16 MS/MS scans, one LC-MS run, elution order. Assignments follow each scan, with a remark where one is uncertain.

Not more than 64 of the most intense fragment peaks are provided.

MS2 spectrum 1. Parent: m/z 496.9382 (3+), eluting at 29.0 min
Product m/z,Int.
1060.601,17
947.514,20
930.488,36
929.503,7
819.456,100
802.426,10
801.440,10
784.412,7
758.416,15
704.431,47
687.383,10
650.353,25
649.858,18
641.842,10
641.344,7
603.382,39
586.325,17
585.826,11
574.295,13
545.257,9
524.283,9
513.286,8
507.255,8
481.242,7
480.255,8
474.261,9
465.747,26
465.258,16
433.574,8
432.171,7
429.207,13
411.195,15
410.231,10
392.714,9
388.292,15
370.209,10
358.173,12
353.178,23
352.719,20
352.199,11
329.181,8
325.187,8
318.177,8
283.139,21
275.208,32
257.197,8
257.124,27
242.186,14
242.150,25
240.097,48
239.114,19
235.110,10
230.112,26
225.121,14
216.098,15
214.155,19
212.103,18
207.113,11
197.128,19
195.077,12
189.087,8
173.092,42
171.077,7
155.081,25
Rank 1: ATQQLQN[Deamidated]TSQLKK
Estimated confidence: very strong, 99%
From protein: Large ribosomal subunit protein uL29 (rpmC, Q1LI45)
Assigned peaks: 155.081 b2-H2O, 171.077 internal-TS-H2O, 173.092 b2, 189.087 internal-TS, 212.103 internal-TQ-H2O, 214.155 internal-QL-CO, 216.098 internal-SQ, 230.112 internal-TQ, 242.150 internal-QL, 242.186 internal-LK, 257.124 internal-QQ, 257.197 y2-H2O, 275.208 y2, 283.139 b3-H2O, 329.181 internal-SQL, 352.719 y6^2+, 358.173 internal-TQQ, 370.209 internal-QQL, 388.292 y3, 410.231 y7^2+, 411.195 b4-H2O, 429.207 b4, 432.171 internal-QN[Deamidated]TS, 465.258 y8-H2O^2+, 465.747 y8-NH3^2+, 474.261 y8^2+, 524.283 b5-H2O, 585.826 y10-H2O^2+, 586.325 y10-NH3^2+, 603.382 y5, 649.858 y11-H2O^2+, 650.353 y11-NH3^2+, 704.431 y6, 801.440 y7-H2O, 802.426 y7-NH3, 819.456 y7, 929.503 y8-H2O, 930.488 y8-NH3, 947.514 y8, 1060.601 y9

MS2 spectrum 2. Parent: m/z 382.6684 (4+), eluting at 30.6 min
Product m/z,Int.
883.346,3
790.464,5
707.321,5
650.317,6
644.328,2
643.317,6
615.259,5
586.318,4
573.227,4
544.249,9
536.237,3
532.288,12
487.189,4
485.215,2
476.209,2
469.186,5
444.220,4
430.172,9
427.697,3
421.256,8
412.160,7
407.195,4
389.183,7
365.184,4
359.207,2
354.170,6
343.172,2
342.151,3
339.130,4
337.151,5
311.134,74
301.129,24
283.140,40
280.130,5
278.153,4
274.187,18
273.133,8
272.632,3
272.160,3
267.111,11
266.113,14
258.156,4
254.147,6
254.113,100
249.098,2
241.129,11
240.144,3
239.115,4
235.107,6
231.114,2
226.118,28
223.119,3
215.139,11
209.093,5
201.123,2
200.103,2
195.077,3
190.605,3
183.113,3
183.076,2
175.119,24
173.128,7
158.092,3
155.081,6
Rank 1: TREGN[Deamidated]DFYHEMK
Estimated confidence: strong, 90%
From protein: ATP synthase subunit beta (atpD, Q1LHL0)
Assigned peaks: 240.144 b2-H2O, 241.129 b2-NH3, 258.156 b2, 272.632 y4^2+, 278.153 y2, 280.130 b5^2+, 354.170 y5^2+, 359.207 a3, 389.183 y3-H2O, 407.195 y3, 427.697 y6^2+, 444.220 b4, 476.209 y11^3+, 485.215 y7^2+, 544.249 y4, 707.321 y5

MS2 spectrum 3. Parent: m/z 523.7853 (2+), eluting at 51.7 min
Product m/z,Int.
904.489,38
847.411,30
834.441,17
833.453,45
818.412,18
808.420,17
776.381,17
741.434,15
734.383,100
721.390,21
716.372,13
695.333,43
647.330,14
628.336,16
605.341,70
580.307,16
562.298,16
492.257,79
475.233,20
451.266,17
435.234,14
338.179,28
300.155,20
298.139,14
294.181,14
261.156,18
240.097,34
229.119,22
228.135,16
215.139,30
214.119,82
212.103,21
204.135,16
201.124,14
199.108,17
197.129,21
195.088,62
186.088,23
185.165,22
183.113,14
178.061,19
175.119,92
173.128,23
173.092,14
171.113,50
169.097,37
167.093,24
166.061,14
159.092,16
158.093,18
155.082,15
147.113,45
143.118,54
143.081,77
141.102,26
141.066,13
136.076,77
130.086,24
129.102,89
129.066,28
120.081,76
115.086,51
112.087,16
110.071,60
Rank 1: AAAVELGPYR
Estimated confidence: very strong, 99%
From protein: Glutamine--fructose-6-phosphate aminotransferase [isomerizing] (glmS, Q1LS03)
Assigned peaks: 112.087 R-NH3 immonium, 115.086 a2, 136.076 Y immonium, 143.081 b2, 158.093 y1-NH3, 175.119 y1, 214.119 b3, 300.155 internal-AVE, 338.179 y2, 435.234 y3, 475.233 y4-NH3, 492.257 y4, 605.341 y5, 716.372 y6-H2O, 734.383 y6, 833.453 y7, 904.489 y8

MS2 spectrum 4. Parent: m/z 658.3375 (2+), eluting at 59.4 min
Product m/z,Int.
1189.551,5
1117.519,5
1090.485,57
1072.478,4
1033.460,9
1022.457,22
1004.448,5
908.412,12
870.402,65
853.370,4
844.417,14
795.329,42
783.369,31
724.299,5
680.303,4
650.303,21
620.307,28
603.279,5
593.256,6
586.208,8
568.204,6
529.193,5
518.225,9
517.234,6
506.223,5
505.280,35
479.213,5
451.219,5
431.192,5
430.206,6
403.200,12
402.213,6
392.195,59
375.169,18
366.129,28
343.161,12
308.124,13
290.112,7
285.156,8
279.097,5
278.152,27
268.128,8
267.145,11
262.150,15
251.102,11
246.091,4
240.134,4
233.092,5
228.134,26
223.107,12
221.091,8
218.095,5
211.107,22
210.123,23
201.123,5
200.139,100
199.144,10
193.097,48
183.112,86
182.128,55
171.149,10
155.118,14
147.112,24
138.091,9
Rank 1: VVLC[Carbamidomethyl]PLQEN[Deamidated]SR
Estimated confidence: moderate, 65%
Assigned peaks: 171.149 a2, 199.144 b2, 262.150 y2, 506.223 y4, 844.417 y7, 1004.448 y8, 1117.519 y9

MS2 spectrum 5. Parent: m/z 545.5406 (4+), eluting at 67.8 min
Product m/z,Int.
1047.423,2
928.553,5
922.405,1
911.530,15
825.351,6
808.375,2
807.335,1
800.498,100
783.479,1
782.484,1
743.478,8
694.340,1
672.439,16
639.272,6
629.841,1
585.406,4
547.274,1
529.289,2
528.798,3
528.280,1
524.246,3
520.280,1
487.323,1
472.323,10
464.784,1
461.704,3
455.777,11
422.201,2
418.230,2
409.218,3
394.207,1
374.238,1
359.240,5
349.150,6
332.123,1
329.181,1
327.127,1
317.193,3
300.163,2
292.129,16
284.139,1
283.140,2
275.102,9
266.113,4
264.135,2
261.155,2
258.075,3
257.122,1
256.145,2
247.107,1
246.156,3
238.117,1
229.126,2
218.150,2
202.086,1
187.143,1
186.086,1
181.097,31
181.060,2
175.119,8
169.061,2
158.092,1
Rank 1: KAYVSLK[Carbamidomethyl]PGQEINFEAEAK
Estimated confidence: very weak, 15%
Other contenders: K[Carbamidomethyl]AYVSLKPGQEINFEAEAK (very weak, 15%)
These differ only in where the modification sits.
Assigned peaks (first sequence): 218.150 y2, 329.181 y3-H2O, 418.230 y4, 547.274 y5, 629.841 b11^2+, 694.340 y6, 808.375 y7

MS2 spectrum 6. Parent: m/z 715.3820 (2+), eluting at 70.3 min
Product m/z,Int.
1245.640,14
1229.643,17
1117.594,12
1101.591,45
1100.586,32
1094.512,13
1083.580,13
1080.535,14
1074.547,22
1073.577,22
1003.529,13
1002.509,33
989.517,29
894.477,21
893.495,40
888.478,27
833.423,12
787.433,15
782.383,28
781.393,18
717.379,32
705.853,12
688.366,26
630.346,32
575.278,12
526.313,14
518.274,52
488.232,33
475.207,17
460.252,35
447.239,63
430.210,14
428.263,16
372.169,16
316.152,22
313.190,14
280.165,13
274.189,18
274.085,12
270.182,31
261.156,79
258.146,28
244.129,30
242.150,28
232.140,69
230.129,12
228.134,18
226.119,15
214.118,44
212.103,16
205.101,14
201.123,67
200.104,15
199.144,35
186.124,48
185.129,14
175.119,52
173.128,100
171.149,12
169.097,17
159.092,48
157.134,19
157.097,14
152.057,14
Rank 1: LAGAQTTVIDLN[Deamidated]GR
Estimated confidence: strong, 90%
From protein: Amidohydrolase 3 domain-containing protein (Rmet_5313, Q1LCF4)
Assigned peaks: 157.134 a2, 175.119 y1, 185.129 b2, 200.104 internal-AGA, 232.140 y2, 242.150 b3, 313.190 b4, 460.252 y4, 575.278 y5, 688.366 y6, 787.433 y7, 888.478 y8, 989.517 y9, 1117.594 y10, 1245.640 y12

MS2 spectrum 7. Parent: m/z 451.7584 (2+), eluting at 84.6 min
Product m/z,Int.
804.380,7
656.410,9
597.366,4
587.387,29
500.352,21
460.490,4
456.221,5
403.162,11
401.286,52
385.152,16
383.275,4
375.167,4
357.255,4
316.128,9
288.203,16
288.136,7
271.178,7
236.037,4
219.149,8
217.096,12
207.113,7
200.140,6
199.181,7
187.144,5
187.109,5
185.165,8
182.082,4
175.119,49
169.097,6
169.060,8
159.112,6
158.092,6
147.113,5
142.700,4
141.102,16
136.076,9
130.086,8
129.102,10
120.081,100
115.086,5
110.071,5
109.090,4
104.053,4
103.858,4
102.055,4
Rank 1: [Glu->pyro-Glu]-EGFSVLLR
Estimated confidence: moderate, 75%
Assigned peaks: 102.055 E immonium, 120.081 F immonium, 158.092 y1-NH3, 159.112 internal-SV-CO, 169.060 b2, 169.097 internal-SV-H2O, 175.119 y1, 187.109 internal-SV, 271.178 y2-NH3, 288.136 a3, 288.203 y2, 316.128 b3, 375.167 a4, 383.275 y3-H2O, 385.152 b4-H2O, 401.286 y3, 403.162 b4, 500.352 y4, 587.387 y5

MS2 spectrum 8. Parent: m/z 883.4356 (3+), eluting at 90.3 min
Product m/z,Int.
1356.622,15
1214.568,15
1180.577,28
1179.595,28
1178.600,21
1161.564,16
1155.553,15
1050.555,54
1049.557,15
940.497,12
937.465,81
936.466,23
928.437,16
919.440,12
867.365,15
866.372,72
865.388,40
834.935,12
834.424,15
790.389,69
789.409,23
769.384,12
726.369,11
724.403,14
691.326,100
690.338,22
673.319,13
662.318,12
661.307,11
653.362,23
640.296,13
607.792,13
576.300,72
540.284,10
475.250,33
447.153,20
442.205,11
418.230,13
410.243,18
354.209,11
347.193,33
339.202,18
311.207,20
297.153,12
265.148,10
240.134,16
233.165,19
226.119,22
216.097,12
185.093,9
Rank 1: GEKPGAIASQTSDNLELFVN[Deamidated]TGAAEK
Estimated confidence: very strong, 98%
From protein: ABC transporter, periplasmic substrate-binding protein (Rmet_1211, Q1LP29)
Assigned peaks: 216.097 internal-SQ, 226.119 b5-H2O^2+, 297.153 b3-H2O, 339.202 internal-PGAI, 347.193 y3, 410.243 internal-PGAIA, 418.230 y4, 475.250 y5, 540.284 b6, 576.300 y6, 653.362 b7, 673.319 y7-H2O, 691.326 y7, 724.403 b8, 726.369 b15-H2O^2+, 790.389 y8, 919.440 y17^2+, 937.465 y9, 1050.555 y10, 1161.564 y11-H2O, 1179.595 y11, 1356.622 b14

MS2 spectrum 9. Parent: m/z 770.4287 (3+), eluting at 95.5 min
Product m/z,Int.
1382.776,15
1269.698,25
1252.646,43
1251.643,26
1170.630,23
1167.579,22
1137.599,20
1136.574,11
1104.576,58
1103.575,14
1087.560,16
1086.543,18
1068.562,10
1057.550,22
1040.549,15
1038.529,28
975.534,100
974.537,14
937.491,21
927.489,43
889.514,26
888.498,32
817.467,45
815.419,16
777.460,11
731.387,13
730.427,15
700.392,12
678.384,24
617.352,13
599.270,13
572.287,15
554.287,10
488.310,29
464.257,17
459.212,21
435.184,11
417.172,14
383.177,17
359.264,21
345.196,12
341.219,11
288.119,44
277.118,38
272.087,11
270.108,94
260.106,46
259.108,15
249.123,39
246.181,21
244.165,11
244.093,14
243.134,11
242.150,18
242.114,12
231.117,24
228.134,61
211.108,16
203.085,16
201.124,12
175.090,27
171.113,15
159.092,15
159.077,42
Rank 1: VQLQTTQGAIVIELDAEK[Carbamidomethyl]APK
Estimated confidence: very weak, 35%
Assigned peaks: 211.108 b2-NH3, 228.134 b2, 242.150 y4-NH3^2+, 244.165 y2, 341.219 b3, 700.392 y6, 815.419 y7, 927.489 b9, 1057.550 y9, 1170.630 y10, 1269.698 y11, 1382.776 y12

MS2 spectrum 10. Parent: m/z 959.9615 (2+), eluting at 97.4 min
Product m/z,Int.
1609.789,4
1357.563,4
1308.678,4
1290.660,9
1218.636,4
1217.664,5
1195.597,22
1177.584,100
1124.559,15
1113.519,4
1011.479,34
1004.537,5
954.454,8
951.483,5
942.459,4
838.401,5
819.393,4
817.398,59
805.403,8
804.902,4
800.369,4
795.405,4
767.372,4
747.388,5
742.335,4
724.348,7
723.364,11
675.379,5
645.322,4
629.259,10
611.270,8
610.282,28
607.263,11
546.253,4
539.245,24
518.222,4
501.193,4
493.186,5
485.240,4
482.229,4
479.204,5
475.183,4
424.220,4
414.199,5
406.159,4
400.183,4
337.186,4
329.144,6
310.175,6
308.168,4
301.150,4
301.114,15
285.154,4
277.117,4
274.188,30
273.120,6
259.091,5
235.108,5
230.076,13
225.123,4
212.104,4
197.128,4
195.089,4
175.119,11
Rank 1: GGDVGN[Deamidated]QIPELASAYGDVR
Estimated confidence: very strong, 98%
From protein: Glutamate carboxypeptidase, metallopeptidase (Rmet_4870, Q1LDP4)
Assigned peaks: 175.119 y1, 230.076 b3, 274.188 y2, 301.114 internal-GN[Deamidated]Q, 301.150 a4, 329.144 b4, 400.183 internal-VGN[Deamidated]Q, 414.199 internal-GN[Deamidated]QI, 501.193 b6, 629.259 b7, 742.335 b8, 767.372 y7, 838.401 y8, 951.483 y9, 1177.584 y11, 1290.660 y12

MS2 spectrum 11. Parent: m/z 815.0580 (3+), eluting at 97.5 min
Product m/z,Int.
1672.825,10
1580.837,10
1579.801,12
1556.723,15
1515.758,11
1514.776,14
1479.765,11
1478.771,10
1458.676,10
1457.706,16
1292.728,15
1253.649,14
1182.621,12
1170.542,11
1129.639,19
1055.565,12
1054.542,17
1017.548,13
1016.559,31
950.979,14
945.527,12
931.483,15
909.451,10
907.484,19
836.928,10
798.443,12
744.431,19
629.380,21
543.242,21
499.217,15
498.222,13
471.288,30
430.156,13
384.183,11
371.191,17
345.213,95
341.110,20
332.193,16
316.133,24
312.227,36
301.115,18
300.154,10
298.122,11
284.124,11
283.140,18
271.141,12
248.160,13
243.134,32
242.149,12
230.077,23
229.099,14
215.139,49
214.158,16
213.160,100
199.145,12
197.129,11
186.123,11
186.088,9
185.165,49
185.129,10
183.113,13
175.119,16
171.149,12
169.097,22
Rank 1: LEDNAPMSAGGFAQFYDK[Carbamidomethyl]VPTK
Estimated confidence: moderate, 70%
Assigned peaks: 186.088 internal-AGG, 215.139 a2, 243.134 b2, 248.160 y2, 283.140 internal-NAP, 298.122 internal-PMS-H2O, 301.115 internal-DNA, 316.133 internal-PMS, 345.213 y3, 430.156 internal-EDNA, 543.242 b5, 744.431 y6, 836.928 y15^2+, 907.484 y7, 950.979 y17^2+, 1054.542 y8, 1182.621 y9, 1253.649 y10, 1514.776 y13, 1672.825 y15

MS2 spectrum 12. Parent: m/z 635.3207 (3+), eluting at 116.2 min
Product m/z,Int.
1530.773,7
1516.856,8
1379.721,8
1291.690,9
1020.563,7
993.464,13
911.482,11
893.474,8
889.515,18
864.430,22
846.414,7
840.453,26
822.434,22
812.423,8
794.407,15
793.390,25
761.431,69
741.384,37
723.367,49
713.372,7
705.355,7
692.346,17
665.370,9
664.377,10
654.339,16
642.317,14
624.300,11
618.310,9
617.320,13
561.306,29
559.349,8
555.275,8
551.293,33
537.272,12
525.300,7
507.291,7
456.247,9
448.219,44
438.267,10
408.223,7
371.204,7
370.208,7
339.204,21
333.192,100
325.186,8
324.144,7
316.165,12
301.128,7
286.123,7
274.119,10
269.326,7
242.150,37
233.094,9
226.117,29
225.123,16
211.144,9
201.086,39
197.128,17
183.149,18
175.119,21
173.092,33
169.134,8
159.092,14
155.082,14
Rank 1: VPQLSESVAEATMLN[Deamidated]WK
Estimated confidence: very strong, 98%
From protein: Dihydrolipoyllysine-residue succinyltransferase component of 2-oxoglutarate dehydrogenase complex (sucB, Q1LLP8)
Assigned peaks: 155.082 internal-AT-H2O, 159.092 W immonium, 169.134 a2, 173.092 internal-AT, 197.128 b2, 201.086 internal-AE, 226.117 internal-PQ, 233.094 internal-TM, 242.150 internal-QL, 316.165 y2-NH3, 325.186 b3, 333.192 y2, 339.204 internal-PQL, 438.267 b4, 448.219 y3, 507.291 b5-H2O, 525.300 b5, 555.275 internal-PQLSE, 561.306 y4, 654.339 b6, 692.346 y5, 723.367 b7-H2O, 741.384 b7, 793.390 y6, 822.434 b8-H2O, 840.453 b8, 846.414 y7-H2O, 864.430 y7, 893.474 b9-H2O, 911.482 b9, 993.464 y8

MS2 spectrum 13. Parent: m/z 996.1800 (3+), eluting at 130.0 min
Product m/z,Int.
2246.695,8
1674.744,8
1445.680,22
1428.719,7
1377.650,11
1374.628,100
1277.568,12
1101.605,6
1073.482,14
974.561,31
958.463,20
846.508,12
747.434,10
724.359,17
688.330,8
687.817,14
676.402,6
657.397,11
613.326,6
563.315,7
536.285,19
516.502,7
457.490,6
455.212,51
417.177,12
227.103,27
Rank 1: [Carbamidomethyl]-YIKTIAVQPELDIAPGFDSFSTPTYR
Estimated confidence: very weak, 25%
Other contenders: YIK[Carbamidomethyl]TIAVQPELDIAPGFDSFSTPTYR (very weak, 15%)
These differ only in where the modification sits.
Assigned peaks (first sequence): 227.103 internal-PE, 417.177 internal-PGFD, 455.212 internal-PELD, 536.285 y4, 563.315 b4, 676.402 b5, 687.817 y12^2+, 724.359 y6, 747.434 b6, 846.508 b7, 958.463 y8, 974.561 b8, 1073.482 y9, 1277.568 y11, 1374.628 y12, 1445.680 y13

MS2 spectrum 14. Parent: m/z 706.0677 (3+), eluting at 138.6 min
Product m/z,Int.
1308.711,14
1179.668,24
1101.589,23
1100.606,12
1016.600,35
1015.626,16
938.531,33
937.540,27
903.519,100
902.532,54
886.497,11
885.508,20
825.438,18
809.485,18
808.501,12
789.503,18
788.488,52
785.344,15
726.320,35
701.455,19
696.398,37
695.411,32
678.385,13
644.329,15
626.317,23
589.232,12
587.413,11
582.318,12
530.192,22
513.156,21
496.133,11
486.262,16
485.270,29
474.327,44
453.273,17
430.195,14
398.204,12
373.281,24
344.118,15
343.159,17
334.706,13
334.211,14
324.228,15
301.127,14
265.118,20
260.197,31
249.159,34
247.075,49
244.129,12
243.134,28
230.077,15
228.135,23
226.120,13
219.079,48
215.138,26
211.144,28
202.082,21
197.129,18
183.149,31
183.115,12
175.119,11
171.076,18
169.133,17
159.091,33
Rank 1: LNKEPIIEYIN[Deamidated]SNITLLK
Estimated confidence: very strong, 98%
From protein: Aconitate hydratase B (acnB, Q1LCH1)
Assigned peaks: 228.135 b2, 260.197 y2, 324.228 internal-PII, 373.281 y3, 430.195 internal-IN[Deamidated]SN, 453.273 internal-EPII, 474.327 y4, 485.270 b4, 582.318 b5, 587.413 y5, 678.385 b6-NH3, 695.411 b6, 701.455 y6, 788.488 y7, 808.501 b7, 885.508 y8-H2O, 886.497 y8-NH3, 903.519 y8, 937.540 b8, 1016.600 y9, 1100.606 b9, 1179.668 y10, 1308.711 y11

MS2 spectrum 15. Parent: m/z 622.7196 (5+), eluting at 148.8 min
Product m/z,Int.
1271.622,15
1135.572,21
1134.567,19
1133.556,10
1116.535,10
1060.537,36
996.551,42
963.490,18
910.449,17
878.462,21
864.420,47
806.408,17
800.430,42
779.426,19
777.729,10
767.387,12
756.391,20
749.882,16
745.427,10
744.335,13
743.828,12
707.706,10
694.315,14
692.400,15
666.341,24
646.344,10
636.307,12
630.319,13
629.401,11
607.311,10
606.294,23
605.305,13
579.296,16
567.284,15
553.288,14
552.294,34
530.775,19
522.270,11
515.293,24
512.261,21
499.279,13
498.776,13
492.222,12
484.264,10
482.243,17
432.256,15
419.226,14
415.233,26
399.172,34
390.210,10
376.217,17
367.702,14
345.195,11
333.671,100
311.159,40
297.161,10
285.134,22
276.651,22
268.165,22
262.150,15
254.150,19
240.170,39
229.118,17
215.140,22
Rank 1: [Carbamidomethyl]-PIFHNLPDWLAHLETAHPVGIDM[Oxidation]GLSR
Estimated confidence: moderate, 75%
Assigned peaks: 229.118 internal-ID, 240.170 a2, 254.150 internal-PVG, 262.150 y2, 268.165 b2, 276.651 b4^2+, 285.134 internal-FH, 333.671 b5^2+, 390.210 b6^2+, 415.233 b3, 432.256 y4, 482.243 y9^2+, 498.776 y10-CH4SO^2+, 499.279 y10-CH4SO^2+ 13C, 512.261 internal-IFHN, 515.293 y5-CH4SO, 522.270 y10-NH3^2+, 530.775 y10^2+, 552.294 b4, 579.296 y5, 607.311 y17^3+, 630.319 y6-CH4SO, 666.341 b5, 694.315 y6, 749.882 b12^2+, 777.729 y21^3+, 779.426 b6, 800.430 y8-CH4SO, 806.408 y15^2+, 864.420 y8, 878.462 y17-CH4SO^2+, 910.449 y17^2+, 963.490 y9, 996.551 y10-CH4SO, 1060.537 y10

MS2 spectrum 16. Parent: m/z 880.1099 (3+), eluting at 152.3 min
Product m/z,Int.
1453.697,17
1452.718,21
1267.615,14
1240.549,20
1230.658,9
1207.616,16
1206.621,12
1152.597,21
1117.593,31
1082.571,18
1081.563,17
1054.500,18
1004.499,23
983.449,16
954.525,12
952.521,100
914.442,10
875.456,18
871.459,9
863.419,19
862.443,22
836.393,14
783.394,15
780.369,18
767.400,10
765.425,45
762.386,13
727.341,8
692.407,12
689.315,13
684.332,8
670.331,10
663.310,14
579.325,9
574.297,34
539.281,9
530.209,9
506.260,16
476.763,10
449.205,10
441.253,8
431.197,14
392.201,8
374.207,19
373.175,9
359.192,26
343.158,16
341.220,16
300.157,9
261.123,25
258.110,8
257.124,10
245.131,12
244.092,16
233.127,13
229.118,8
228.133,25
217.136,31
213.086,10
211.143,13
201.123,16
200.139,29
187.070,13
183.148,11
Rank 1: MLGGDPIVMATVGQDAEPYLQYLR at M+1
Estimated confidence: very strong, 99%
From protein: Carbohydrate kinase, PfkB family (Rmet_3069, Q1LIT5)
Assigned peaks: 217.136 a2, 228.133 internal-LGG, 245.131 b2, 343.158 internal-LGGD, 374.207 internal-PYL, 441.253 internal-PIVM, 476.763 y7^2+, 579.325 y4, 684.332 b7, 692.407 y5, 767.400 y13-H2O^2+, 783.394 b8, 862.443 y15^2+, 914.442 b9, 952.521 y7, 1081.563 y8, 1082.571 y19^2+, 1152.597 y9, 1267.615 y10, 1452.718 y12

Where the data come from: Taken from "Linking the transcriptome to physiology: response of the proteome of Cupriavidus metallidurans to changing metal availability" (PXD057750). Sample from Cupriavidus metallidurans CH34. Experimental condition: medium: Tris-buffered mineral salt medium with sodium gluconate. For digestion, trypsin was used. Fragmentation was carried out by HCD, with Orbitrap Exploris 480 as the instrument.